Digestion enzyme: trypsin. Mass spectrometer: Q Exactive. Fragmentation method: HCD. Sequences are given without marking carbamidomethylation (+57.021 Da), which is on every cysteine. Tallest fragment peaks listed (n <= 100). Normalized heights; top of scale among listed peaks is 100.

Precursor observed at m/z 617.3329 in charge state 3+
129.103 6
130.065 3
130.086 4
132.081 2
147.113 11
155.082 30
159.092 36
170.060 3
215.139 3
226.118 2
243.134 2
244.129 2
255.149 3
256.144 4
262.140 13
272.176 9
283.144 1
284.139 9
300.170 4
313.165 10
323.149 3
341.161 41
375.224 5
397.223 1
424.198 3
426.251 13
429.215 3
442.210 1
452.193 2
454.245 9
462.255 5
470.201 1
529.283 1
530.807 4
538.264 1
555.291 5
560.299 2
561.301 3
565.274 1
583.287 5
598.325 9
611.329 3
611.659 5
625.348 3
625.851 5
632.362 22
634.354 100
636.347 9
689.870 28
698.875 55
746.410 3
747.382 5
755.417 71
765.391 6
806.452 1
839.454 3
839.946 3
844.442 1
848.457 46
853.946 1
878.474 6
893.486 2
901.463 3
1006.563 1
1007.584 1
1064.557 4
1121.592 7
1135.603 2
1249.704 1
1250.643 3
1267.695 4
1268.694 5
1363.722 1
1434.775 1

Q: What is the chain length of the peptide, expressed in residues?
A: Residue count: 17.

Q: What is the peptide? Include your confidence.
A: GPWLEPLRGPN(+0.98)GLSLDK
Estimated confidence: 98%

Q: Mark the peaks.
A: 129.103: y1-H2O, 130.086: y1-NH3, 147.113: y1, 155.082: b2, 159.092: immonium W, 215.139: int(LE-CO), 243.134: int(LE), 244.129: y2-H2O, 256.144: int(PW-CO), 262.140: y2, 272.176: int(WL-CO), 284.139: int(PW), 300.170: int(WL), 313.165: a3, 323.149: b3-H2O, 341.161: b3, 375.224: y3, 397.223: int(PWL), 426.251: a4, 429.215: int(WLE), 454.245: b4, 462.255: y4, 529.283: y10 2+, 555.291: a5, 565.274: b5-H2O, 583.287: b5, 598.325: y16 3+, 611.329: parent-H2O 3+, 611.659: parent-NH3 3+, 625.348: y12-H2O 2+, 632.362: y6, 634.354: y12 2+, 636.347: int(PLRGPN(+0.98)), 689.870: y13-H2O 2+, 698.875: y13 2+, 746.410: y14-H2O 2+, 747.382: y7, 755.417: y14 2+, 839.454: y15-H2O 2+, 839.946: y15-NH3 2+, 844.442: y8, 848.457: y15 2+, 901.463: y9, 1267.695: y12, 1268.694: y12 isotope